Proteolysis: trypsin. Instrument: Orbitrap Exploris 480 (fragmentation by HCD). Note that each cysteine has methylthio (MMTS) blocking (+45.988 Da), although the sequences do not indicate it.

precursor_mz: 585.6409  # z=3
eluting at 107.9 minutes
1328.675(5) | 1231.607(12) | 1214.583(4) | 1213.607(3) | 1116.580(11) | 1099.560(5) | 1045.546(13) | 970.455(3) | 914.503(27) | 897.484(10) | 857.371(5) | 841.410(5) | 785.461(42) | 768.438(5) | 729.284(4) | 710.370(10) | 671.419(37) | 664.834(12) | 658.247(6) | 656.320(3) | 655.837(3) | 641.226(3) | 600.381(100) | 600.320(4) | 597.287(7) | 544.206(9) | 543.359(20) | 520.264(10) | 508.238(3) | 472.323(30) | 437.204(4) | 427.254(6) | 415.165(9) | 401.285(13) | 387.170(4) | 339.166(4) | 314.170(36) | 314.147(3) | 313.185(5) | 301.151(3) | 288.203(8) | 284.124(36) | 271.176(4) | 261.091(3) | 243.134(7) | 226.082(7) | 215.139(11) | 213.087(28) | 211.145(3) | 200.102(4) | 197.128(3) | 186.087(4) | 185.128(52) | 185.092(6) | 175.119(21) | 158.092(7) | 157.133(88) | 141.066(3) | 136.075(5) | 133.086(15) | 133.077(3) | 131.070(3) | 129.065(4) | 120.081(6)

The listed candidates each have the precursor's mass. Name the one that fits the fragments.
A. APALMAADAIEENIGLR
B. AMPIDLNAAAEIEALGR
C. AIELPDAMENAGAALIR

Chosen: C (AIELPDAMENAGAALIR).

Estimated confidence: 99%
Ion assignments: 600.381: y(6)+ | 157.133: a(2)+ | 185.128: b(2)+ | 785.461: y(8)+ | 671.419: y(7)+ | 314.170: b(3)+ | 284.124: PDA internal | 472.323: y(4)+ | 213.087: PD internal | 914.503: y(9)+ | 175.119: y(1)+ | 543.359: y(5)+ | 1045.546: y(10)+ | 401.285: y(3)+ | 664.834: y(13)++ | 1231.607: y(12)+ | 215.139: IE-CO internal | 1116.580: y(11)+ | 897.484: y(9)-NH3+ | 710.370: b(7)+ | 544.206: PDAME internal | 415.165: PDAM internal | 288.203: y(2)+ | 158.092: y(1)-NH3+ | 243.134: IE internal | 427.254: b(4)+ | 658.247: PDAMEN internal | 185.092: PD-CO internal | 841.410: b(8)+ | 768.438: y(8)-NH3+ | 1099.560: y(11)-NH3+ | 313.185: GAAL internal | 200.102: AGA internal | 271.176: y(2)-NH3+ | 129.065: AG internal | 1214.583: y(12)-NH3+ | 186.087: NA internal | 314.147: NAGA internal | 261.091: ME internal | 970.455: b(9)+ | 656.320: y(13)-NH3++ | 211.145: LP internal | 1213.607: y(12)-H2O+